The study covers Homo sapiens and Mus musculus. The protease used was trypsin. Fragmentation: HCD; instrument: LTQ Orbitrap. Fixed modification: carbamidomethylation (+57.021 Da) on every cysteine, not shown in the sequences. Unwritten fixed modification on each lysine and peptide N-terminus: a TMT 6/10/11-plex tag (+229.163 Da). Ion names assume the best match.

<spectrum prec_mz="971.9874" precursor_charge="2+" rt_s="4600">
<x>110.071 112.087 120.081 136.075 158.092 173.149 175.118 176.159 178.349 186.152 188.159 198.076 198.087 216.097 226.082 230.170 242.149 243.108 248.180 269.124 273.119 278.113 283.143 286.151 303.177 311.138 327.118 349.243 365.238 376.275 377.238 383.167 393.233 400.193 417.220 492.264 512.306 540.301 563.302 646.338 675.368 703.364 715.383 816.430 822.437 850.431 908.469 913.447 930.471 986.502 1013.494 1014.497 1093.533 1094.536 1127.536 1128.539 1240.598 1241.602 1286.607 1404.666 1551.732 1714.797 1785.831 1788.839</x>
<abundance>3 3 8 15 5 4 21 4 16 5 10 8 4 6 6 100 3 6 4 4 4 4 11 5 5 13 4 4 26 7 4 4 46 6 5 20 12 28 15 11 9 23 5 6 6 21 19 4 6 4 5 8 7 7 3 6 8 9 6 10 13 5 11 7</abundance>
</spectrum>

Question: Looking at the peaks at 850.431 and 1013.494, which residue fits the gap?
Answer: A gap of 163.063 fits tyrosine (Y), residue mass 163.063.

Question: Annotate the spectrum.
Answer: 175.118 y1 +R, 303.177 y2 +Q, 417.220 y3 +N, 715.383 y6 +GLQ, 816.430 y7 +T, 930.471 y8 +N, 1093.533 y9 +Y, 1240.598 y10 +F, 393.233 b1 +Y, 540.301 b2 +F, 703.364 b3 +Y, 850.431 b4 +F, 1013.494 b5 +Y, 1127.536 b6 +N, 158.092 y1-NH3, 286.151 y2-NH3, 400.193 y3-NH3, 913.447 y8-NH3, 365.238 a1, 512.306 a2, 675.368 a3, 822.437 a4, 198.087 internal NT-H2O, 216.097 internal NT, 242.149 internal LQ, 243.108 internal QN, 273.119 internal NTG, 278.113 internal YN, 283.143 internal FY-CO, 311.138 internal FY, 112.087 imm(R-NH3), 120.081 imm(F), 136.075 imm(Y), 230.170 whole tag, 1094.536 y9 13C, 1241.602 y10 13C

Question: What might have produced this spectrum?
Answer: YFYFYNTGLQNQR, almost certain, 99%

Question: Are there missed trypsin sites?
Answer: Missed cleavages: none.

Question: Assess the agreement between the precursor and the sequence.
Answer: Taking 971.9861 as the calculated m/z, the error equals +1.3 ppm.

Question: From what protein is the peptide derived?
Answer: Prolyl endopeptidase (PREP, P48147, Homo sapiens), residues 86 to 98; it is shared, with other genes numbering 1.